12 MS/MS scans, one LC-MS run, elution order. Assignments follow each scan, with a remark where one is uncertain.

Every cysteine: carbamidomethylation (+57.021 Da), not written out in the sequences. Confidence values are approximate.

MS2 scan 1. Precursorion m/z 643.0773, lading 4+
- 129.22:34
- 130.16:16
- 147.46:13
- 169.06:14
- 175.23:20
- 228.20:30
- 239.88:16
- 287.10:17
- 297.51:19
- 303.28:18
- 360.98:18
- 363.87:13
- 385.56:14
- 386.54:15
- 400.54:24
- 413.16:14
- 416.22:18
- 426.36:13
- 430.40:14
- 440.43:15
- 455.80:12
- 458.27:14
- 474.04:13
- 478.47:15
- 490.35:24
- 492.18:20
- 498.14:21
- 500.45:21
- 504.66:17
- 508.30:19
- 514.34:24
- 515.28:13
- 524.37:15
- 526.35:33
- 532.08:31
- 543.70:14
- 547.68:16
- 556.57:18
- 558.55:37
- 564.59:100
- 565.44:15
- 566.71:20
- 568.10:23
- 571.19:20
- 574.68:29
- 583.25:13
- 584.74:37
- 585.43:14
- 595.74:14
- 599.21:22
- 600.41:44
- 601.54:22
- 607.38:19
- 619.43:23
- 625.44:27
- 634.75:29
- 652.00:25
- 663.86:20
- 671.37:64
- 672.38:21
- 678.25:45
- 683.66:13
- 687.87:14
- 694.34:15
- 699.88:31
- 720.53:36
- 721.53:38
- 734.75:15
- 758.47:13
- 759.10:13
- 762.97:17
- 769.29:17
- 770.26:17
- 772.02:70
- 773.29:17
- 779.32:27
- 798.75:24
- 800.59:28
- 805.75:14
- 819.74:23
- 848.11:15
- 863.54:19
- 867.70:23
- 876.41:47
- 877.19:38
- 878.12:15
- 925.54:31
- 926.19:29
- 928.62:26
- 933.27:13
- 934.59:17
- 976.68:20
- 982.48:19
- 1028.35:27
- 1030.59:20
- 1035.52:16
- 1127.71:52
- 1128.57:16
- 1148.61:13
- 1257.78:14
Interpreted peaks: no assignments
Rank 1: unidentified

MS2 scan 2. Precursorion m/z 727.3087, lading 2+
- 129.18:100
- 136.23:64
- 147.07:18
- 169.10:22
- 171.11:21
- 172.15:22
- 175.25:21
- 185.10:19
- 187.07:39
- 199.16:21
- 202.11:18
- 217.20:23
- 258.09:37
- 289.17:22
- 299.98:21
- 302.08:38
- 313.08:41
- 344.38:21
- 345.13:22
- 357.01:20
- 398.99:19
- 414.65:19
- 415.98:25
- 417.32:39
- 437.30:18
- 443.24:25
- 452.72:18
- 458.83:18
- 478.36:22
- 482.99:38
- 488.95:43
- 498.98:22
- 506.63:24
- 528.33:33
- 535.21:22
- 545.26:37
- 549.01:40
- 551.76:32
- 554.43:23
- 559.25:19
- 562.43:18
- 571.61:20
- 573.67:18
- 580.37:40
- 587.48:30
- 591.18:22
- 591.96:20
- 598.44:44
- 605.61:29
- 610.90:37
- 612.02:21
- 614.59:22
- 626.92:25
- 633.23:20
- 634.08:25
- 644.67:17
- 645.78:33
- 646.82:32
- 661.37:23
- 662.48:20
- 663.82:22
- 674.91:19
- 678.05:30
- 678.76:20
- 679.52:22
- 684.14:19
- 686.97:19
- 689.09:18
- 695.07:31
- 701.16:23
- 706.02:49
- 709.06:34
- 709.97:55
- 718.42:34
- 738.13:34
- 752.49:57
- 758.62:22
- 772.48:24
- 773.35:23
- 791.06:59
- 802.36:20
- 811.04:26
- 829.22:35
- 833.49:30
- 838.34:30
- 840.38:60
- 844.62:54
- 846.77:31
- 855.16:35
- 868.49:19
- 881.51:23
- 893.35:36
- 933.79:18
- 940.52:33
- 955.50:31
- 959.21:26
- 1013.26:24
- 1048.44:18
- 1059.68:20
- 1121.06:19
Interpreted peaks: no assignments
Rank 1: no peptide assigned

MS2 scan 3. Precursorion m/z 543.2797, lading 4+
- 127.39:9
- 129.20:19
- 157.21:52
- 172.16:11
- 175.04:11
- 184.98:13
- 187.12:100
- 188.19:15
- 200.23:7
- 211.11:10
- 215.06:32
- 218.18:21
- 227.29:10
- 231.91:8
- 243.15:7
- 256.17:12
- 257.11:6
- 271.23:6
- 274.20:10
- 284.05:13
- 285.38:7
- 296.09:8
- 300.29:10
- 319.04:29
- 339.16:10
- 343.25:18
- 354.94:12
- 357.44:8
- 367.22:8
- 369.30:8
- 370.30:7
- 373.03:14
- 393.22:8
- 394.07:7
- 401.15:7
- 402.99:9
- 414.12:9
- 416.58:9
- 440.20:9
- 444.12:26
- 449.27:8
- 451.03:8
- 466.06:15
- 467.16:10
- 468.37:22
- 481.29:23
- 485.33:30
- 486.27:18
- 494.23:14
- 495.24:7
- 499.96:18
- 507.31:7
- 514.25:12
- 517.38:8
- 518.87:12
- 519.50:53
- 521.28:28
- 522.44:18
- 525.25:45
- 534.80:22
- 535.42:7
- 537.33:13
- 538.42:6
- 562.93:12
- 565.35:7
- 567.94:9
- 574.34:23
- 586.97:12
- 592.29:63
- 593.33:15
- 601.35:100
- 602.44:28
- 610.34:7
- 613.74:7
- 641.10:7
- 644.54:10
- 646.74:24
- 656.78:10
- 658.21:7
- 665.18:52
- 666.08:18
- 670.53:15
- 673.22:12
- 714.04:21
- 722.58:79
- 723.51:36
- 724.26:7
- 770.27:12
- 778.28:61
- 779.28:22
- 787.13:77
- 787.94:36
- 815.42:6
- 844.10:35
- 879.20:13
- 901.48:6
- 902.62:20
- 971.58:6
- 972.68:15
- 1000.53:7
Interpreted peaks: no assignments
Rank 1: none found

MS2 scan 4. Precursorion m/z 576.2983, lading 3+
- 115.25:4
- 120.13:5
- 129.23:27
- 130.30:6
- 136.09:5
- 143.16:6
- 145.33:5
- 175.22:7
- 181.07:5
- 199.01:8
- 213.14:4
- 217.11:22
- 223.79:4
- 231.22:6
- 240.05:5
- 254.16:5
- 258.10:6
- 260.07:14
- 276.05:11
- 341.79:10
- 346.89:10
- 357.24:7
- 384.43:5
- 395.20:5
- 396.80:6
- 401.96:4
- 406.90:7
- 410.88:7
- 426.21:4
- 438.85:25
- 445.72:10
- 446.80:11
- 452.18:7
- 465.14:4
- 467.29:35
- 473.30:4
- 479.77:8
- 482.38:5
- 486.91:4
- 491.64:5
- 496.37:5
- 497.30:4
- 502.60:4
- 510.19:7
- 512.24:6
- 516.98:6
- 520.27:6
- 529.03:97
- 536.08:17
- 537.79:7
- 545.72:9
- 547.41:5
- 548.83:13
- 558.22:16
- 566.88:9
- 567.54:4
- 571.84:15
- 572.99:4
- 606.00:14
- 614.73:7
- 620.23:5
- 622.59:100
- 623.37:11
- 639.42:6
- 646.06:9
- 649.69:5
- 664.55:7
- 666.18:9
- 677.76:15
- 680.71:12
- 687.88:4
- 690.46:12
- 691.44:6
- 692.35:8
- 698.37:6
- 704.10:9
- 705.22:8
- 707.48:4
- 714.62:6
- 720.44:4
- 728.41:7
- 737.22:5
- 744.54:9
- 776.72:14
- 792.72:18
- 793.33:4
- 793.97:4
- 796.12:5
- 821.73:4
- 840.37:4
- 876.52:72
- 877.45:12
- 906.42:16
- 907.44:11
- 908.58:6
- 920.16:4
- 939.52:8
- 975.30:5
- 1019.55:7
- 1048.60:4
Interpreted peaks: 175.22 (y1 +R); 276.05 (y2 +T); 666.18 (y6); 467.29 (y9²⁺ +PVA); 622.59 (y12²⁺ +PRG); 744.54 (y14²⁺ +ED); 792.72 (y15²⁺ +P); 529.03 (y15³⁺); 143.16 (b2 +AA); 240.05 (b3 +P); 776.72 (b16²⁺); 136.09 (imm(Y))
Rank 1: AAPEDPRGPVAGYVATR
Confidence: 45%
Lower-ranked matches: something unlisted (confidence 55%)

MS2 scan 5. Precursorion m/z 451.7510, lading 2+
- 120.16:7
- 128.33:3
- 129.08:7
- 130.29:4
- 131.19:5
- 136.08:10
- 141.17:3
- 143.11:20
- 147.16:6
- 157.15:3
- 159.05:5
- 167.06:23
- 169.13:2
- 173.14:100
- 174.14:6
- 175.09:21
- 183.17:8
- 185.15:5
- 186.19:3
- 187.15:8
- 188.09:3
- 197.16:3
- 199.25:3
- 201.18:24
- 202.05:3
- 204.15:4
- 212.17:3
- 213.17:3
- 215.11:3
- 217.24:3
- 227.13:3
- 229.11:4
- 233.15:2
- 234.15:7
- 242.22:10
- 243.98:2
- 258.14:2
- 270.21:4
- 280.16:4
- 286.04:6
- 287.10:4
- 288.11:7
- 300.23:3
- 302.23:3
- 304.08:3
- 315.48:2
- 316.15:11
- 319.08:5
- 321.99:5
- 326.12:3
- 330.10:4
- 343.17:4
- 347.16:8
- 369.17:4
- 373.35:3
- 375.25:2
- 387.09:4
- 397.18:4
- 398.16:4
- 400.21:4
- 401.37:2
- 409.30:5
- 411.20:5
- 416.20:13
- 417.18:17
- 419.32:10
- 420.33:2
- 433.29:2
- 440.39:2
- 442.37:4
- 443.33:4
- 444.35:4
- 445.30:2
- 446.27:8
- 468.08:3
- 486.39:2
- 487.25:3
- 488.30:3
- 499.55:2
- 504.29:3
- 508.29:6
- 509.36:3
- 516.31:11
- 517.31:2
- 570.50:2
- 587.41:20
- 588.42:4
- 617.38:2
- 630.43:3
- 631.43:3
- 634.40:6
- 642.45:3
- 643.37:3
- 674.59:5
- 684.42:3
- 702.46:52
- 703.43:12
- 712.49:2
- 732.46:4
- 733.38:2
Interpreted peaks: 175.09 (y1 +R); 304.08 (y2 +E); 417.18 (y3 +L); 516.31 (y4 +V); 587.41 (y5 +A); 702.46 (y6 +D); 201.18 (b2 +SL); 316.15 (b3 +D); 387.09 (b4 +A); 183.17 (b2-H2O); 173.14 (a2); 288.11 (a3); 517.31 (y4+i); 588.42 (y5+i); 703.43 (y6+i)
Rank 1: SLDAVLER
Confidence: 90%

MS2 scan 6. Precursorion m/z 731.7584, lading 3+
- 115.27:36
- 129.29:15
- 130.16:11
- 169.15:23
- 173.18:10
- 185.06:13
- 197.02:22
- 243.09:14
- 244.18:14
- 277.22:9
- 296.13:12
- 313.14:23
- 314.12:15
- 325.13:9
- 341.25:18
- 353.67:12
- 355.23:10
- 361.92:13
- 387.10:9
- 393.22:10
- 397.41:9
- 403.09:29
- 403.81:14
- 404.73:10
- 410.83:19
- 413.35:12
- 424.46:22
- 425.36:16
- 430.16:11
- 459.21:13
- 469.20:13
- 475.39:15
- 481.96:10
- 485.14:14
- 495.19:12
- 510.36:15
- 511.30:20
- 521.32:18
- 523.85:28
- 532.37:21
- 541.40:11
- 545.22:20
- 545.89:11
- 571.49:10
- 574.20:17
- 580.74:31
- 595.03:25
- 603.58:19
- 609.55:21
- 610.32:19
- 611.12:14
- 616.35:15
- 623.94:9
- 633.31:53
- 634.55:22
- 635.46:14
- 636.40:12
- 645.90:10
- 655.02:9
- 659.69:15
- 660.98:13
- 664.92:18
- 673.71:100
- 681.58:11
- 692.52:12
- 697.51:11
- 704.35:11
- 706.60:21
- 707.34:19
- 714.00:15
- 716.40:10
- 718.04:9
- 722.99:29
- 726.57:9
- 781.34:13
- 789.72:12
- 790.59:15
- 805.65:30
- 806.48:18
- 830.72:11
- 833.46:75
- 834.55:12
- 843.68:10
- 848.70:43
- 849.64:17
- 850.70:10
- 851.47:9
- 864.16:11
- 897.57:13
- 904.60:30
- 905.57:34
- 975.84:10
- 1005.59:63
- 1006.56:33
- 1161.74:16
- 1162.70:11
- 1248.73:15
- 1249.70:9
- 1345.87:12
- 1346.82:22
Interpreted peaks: no assignments
Rank 1: no confident match

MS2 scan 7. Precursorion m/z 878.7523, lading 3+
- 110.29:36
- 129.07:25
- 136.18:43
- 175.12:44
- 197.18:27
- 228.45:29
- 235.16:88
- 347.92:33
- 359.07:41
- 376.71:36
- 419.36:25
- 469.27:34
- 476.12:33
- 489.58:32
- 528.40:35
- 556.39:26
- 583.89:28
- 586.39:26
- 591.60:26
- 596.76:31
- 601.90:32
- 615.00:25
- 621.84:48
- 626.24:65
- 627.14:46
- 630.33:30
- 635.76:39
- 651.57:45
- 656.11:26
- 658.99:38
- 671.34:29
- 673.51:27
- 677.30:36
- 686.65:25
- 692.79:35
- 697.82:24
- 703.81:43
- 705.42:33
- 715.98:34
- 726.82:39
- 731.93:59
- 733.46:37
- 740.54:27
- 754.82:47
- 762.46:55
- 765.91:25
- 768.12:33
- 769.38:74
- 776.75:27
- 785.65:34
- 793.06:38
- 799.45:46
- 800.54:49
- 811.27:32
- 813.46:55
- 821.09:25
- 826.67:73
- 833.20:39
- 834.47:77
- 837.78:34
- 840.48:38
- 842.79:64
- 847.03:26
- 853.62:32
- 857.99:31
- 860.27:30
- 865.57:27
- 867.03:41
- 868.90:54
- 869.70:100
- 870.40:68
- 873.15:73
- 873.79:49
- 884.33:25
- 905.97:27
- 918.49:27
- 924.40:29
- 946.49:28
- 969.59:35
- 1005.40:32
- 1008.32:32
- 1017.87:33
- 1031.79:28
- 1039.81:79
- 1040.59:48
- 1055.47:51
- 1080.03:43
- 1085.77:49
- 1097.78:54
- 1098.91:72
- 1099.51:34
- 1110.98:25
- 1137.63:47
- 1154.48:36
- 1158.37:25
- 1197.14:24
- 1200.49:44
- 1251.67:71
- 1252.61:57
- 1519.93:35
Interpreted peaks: no assignments
Rank 1: no reliable match

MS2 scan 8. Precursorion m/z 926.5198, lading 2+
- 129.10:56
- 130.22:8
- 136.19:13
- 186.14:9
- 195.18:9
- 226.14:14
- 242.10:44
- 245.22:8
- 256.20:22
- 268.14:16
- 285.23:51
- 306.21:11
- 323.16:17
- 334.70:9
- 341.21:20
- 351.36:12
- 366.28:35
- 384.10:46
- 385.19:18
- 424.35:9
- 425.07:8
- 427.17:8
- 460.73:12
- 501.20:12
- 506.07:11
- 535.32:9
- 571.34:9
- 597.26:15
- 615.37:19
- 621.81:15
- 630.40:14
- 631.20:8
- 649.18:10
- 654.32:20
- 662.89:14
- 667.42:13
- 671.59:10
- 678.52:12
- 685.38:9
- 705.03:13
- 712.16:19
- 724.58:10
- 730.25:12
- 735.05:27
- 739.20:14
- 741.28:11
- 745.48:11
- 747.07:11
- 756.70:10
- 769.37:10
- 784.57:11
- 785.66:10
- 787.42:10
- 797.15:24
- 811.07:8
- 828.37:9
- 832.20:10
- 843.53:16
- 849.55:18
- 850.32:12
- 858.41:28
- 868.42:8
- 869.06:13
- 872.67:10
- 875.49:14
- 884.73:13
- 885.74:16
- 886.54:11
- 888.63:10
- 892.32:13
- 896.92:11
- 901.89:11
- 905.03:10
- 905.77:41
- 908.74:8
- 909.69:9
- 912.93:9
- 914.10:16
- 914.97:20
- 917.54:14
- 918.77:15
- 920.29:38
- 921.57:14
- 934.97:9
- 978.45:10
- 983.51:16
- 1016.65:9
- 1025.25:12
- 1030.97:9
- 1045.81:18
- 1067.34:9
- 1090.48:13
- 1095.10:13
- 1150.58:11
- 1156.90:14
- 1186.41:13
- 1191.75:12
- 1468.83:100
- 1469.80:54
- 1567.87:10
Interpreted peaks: no assignments
Rank 1: no reliable match

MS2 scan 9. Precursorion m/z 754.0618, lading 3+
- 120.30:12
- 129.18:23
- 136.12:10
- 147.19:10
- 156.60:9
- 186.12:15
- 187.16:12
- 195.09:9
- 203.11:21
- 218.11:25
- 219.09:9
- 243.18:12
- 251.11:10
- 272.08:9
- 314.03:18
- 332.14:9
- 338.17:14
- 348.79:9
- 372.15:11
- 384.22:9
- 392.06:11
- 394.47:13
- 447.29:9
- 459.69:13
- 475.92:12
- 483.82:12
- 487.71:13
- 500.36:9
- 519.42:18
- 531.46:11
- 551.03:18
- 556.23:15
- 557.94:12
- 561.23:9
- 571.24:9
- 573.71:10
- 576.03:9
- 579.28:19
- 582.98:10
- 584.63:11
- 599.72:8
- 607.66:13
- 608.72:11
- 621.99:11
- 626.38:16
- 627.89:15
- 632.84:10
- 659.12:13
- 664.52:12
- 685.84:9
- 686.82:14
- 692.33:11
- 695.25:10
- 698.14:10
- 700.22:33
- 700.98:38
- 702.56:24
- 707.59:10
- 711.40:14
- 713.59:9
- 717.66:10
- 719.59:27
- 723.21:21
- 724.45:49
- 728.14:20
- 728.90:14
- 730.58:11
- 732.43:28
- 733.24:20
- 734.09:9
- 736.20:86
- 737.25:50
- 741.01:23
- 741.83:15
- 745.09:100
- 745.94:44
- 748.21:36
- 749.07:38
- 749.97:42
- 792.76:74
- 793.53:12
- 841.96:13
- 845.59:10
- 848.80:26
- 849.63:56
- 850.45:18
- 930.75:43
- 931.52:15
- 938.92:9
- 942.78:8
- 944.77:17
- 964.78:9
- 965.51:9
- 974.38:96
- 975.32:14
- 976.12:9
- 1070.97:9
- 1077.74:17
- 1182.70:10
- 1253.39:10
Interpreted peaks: 147.19 (y1 +K); 218.11 (y2 +A); 607.66 (y11²⁺); 700.22 (y13²⁺ +GE); 736.20 (y14²⁺ +A); 792.76 (y15²⁺ +I); 930.75 (y17²⁺ +YI); 974.38 (y18²⁺ +S); 186.12 (b3 +AGG); 314.03 (b4 +Q); 129.18 (b2 or y1-H2O); 384.22 (b5-NH3 or y4-H2O); 748.21 (prec-H2O³⁺); 120.30 (imm(F)); 136.12 (imm(Y))
Rank 1: AGGQSYIIAGEHEVDFALALAK
Confidence: 80%
Lower-ranked matches: something unlisted (confidence 20%)

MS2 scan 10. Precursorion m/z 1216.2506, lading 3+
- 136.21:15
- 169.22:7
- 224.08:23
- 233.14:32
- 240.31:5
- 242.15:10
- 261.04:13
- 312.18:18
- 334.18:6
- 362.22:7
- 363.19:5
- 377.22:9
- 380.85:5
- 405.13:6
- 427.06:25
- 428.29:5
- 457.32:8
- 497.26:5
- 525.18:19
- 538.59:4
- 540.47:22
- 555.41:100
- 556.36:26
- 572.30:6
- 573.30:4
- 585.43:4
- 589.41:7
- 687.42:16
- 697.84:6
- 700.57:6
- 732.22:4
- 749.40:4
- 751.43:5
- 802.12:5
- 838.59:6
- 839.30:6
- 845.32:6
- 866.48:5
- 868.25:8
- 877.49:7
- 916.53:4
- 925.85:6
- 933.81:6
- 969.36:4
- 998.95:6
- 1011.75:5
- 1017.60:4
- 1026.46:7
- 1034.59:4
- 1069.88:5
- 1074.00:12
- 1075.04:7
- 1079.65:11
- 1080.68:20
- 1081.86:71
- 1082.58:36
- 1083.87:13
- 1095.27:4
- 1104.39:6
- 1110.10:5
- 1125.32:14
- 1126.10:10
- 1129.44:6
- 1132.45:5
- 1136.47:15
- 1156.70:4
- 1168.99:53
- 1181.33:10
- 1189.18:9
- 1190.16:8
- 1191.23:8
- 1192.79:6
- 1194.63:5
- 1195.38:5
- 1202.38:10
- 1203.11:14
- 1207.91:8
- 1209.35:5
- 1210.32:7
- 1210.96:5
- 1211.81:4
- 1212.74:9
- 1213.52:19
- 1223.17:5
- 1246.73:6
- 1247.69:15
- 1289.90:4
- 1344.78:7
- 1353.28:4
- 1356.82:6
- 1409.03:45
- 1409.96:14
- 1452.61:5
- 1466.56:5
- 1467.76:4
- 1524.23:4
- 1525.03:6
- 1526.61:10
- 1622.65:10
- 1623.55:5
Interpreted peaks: no assignments
Rank 1: unassigned

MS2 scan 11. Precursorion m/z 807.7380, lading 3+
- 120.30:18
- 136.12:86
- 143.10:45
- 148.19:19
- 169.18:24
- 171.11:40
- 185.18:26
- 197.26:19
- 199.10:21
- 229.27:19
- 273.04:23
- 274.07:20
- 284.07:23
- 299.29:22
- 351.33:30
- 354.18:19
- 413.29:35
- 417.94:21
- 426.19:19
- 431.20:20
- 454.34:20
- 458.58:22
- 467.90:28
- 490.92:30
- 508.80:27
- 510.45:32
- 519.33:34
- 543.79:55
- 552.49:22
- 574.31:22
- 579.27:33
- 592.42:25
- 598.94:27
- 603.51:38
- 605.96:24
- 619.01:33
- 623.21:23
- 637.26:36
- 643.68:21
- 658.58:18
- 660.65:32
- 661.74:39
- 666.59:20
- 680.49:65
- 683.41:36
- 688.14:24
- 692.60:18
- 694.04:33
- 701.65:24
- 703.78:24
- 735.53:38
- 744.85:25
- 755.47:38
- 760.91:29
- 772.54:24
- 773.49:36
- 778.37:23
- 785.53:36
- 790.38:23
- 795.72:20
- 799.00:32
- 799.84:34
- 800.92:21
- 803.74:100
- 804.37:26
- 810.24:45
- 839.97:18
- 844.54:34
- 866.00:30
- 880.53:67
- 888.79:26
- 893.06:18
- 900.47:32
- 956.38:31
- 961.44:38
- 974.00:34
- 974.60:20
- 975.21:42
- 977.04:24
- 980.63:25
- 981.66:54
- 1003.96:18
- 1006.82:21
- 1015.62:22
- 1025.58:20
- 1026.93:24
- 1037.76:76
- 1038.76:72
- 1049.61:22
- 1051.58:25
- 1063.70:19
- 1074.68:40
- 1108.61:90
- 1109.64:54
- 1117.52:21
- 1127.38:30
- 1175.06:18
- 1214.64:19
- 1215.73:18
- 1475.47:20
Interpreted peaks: no assignments
Rank 1: no confident match

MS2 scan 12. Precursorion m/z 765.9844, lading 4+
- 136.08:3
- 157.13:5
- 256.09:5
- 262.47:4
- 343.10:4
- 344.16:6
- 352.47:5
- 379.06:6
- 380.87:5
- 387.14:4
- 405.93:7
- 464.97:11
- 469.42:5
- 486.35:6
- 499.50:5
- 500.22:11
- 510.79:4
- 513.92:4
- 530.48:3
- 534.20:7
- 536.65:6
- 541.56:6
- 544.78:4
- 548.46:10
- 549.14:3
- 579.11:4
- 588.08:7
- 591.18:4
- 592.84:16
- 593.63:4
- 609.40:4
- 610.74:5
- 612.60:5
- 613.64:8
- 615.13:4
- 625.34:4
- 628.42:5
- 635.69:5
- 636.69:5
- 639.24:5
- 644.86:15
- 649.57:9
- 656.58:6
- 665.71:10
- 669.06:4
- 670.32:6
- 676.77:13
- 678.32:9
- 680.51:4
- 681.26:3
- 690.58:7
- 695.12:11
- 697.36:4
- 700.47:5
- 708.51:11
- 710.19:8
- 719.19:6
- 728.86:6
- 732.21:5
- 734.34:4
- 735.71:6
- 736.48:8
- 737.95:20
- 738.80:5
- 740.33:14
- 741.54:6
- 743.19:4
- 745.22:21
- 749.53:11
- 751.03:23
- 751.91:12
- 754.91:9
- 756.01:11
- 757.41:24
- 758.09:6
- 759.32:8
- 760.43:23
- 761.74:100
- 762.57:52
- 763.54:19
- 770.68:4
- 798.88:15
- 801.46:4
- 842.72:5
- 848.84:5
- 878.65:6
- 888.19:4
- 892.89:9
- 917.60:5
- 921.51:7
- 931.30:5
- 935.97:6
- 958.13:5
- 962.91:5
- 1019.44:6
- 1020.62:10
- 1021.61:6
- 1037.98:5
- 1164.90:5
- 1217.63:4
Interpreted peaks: no assignments
Rank 1: unknown

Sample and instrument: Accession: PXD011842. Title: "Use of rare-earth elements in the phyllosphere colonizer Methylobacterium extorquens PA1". Source organism: Methylorubrum extorquens PA1. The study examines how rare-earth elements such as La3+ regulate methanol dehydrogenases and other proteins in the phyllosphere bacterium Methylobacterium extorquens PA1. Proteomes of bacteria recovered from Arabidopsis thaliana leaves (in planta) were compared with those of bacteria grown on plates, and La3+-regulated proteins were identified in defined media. Experimental condition: strain: PA1; material: bacterial cells; setting: in planta (Arabidopsis thaliana phyllosphere). The sample was digested using trypsin. The mass spectrometer used was Orbitrap Fusion, with HCD as the fragmentation method. Fragment m/z values are accurate only to about 0.5.